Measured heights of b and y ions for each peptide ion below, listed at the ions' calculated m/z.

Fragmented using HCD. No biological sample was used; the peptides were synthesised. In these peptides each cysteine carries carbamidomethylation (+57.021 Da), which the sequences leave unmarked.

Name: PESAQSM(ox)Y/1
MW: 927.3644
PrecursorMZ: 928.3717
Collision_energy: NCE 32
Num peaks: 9
227.10 51 b2
314.13 98 b3
329.12 33 y2
385.17 71 b4
416.15 54 y3
513.23 100 b5
544.21 14 y4
600.26 29 b6
702.28 15 y6

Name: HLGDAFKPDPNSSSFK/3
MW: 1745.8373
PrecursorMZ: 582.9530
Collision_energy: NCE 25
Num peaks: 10
251.15 50 b2
489.73 62 y9 2+
491.24 75 b9 2+
641.30 62 b6
662.83 12 y12 2+
748.85 100 y14 2+
766.37 62 y7
769.40 25 b7
805.40 38 y15 2+
978.45 50 y9

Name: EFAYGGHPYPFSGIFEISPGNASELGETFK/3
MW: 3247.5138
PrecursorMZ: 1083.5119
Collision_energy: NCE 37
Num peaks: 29
147.11 22 y1
277.12 94 b2
294.18 27 y2
348.16 13 b3
395.23 34 y3
524.27 11 y4
581.29 65 y5
625.31 21 y12 2+
677.30 6 b12 2+
694.38 51 y6
705.81 8 b13 2+
762.32 62 b7
823.42 22 y7
859.37 13 b8
900.41 9 b16 2+
910.45 49 y8
981.49 31 y9
1022.44 45 b9
1077.50 7 b20 2+
1095.53 18 y10
1134.52 10 b21 2+
1152.55 38 y11
1249.61 100 y12
1266.56 11 b11
1336.64 49 y13
1410.61 49 b13
1449.72 8 y14
1523.70 32 b14
1799.81 5 b16

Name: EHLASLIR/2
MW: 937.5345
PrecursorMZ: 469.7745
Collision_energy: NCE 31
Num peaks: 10
175.12 17 y1
267.11 57 b2
288.20 4 y2
380.19 17 b3
401.29 6 y3
405.25 25 y7 2+
451.23 1 b4
488.32 24 y4
559.36 85 y5
672.44 100 y6

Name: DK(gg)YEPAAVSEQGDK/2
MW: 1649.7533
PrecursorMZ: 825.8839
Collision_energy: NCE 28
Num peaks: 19
147.11 1 y1
319.16 4 y3
358.17 15 b2
447.22 4 y4
501.25 2 y10 2+
521.24 19 b3
576.26 3 y5
650.28 23 b4
663.29 18 y6
762.36 9 y7
768.37 3 y13 2+
818.37 3 b6
833.40 9 y8
889.41 4 b7
904.44 4 y9
988.47 6 b8
1001.49 100 y10
1130.53 27 y11
1293.60 36 y12

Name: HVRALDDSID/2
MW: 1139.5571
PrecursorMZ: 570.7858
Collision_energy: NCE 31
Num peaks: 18
134.04 5 y1
237.13 6 b2
247.13 12 y2
289.18 2 b5 2+
334.16 1 y3
346.70 7 b6 2+
393.24 2 b3
404.21 34 b7 2+
447.73 100 b8 2+
464.27 1 b4
504.27 13 b9 2+
577.36 4 b5
692.38 9 b6
807.41 21 b7
894.44 65 b8
904.44 7 y8
1003.51 5 y9
1007.53 4 b9